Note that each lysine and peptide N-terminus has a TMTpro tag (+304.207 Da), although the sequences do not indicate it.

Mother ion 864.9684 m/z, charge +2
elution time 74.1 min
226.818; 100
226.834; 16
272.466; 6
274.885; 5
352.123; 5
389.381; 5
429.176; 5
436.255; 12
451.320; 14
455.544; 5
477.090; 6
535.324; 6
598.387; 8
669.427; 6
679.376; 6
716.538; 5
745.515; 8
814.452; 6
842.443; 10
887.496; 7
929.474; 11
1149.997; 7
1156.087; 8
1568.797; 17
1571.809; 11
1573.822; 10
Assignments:
- y1, 451.320
- y2, 598.387
- y3, 669.427
- y5, 887.496
- b1, 436.255
- b2, 535.324
- b4, 679.376
- b5, 842.443
- b6, 929.474
Candidates, best first:
  MVSGYSMAFK 0.99
Mods: only the fixed ones | Calculated mass: 1727.9236 Da | Bond coverage: 8 of 9 | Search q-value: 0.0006 | Precursor neutral mass: 1727.922 Da | Order not fixed by the main ion series: S3-G4

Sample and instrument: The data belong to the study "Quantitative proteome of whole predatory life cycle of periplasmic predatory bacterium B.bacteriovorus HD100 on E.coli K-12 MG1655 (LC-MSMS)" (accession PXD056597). Organism: Bdellovibrio bacteriovorus HD100. Conditions of this sample: strain: HD100 and K-12 MG1655; material: cell pellet; genotype: wild type; medium: Ca/HEPES buffer. Digestion enzyme: trypsin. What were the spectra measured on? Orbitrap Fusion Lumos.